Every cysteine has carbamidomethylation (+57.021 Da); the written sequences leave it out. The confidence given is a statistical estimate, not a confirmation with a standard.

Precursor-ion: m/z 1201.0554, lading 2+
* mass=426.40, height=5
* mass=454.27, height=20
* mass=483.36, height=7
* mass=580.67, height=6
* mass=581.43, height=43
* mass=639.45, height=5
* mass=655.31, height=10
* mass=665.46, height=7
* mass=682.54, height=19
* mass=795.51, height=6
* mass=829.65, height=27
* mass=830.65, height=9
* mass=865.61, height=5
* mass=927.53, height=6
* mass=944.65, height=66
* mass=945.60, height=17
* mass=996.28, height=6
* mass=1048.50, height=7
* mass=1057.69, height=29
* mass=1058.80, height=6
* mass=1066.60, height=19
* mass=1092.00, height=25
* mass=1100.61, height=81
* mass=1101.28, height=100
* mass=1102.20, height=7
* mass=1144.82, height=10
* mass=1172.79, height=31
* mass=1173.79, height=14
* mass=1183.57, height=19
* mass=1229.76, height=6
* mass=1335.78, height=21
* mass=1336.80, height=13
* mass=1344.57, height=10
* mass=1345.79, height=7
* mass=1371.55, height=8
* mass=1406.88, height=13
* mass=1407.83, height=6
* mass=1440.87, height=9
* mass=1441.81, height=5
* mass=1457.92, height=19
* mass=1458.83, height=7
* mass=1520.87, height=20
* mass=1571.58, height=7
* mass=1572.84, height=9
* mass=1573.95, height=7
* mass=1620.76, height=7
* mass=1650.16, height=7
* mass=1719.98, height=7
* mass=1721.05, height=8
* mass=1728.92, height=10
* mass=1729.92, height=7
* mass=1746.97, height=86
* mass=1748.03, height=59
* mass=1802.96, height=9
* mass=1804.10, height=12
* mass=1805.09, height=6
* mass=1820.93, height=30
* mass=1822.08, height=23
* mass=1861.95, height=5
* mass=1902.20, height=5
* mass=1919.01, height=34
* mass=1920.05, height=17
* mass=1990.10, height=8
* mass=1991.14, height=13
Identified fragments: y6 = 581.43, y7 +T = 682.54, y8 +F = 829.65, y9 +D = 944.65, y10 +I = 1057.69, y11 +D = 1172.79, y12 +Y = 1335.78, y13 +A = 1406.88, y14 +N = 1520.87, y16 +PE = 1746.97, y17 +D = 1861.95, y18 +G = 1919.01, y19 +A = 1990.10, y21²⁺ +PL = 1100.61, b5 = 483.36, b7 +GD = 655.31, b11 = 1066.60, b12 +Y = 1229.76, b13 +D = 1344.57, b14 +I = 1457.92, b15 +D = 1572.84, b16 +F = 1719.98, b17 +T = 1820.93, y7-NH3 = 665.46, y9-NH3 = 927.53, y16-H2O = 1728.92, b11-H2O = 1048.50, b14-NH3 = 1440.87, b17-H2O = 1802.96, y8 isotope = 830.65, y9 isotope = 945.60, y10 isotope = 1058.80, y11 isotope = 1173.79, y12 isotope = 1336.80, y13 isotope = 1407.83, b14-NH3 isotope = 1441.81, b14 isotope = 1458.83, b15 isotope = 1573.95, b16 isotope = 1721.05, y16 isotope = 1748.03, b17 isotope = 1822.08, y18 isotope = 1920.05, y19 isotope = 1991.14
Peptide call: SNPLAGDPENAYDIDFTPSNAGK(+8.01) (confidence 0.99)
Mods: a heavy SILAC label on K23 | Molecular formula: C97[13C]6H153N25[15N]2O39 | Monoisotopic mass: 2400.0961 Da | Precursor error: +0.1 ppm | Explained intensity: 75% | Neutral mass: 2400.096 Da

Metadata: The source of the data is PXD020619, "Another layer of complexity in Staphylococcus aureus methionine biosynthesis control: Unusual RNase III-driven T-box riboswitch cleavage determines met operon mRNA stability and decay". Taxon: Staphylococcus aureus subsp. aureus str. Newman. Sample details: strain: Newman; material: cells; medium: chemically defined medium without methionine; treatment: methionine addition after methionine deprivation; dose: 10 mM methionine. Proteins were proteolysed with trypsin. Fragment masses are of low resolution, good to about 0.5 m/z.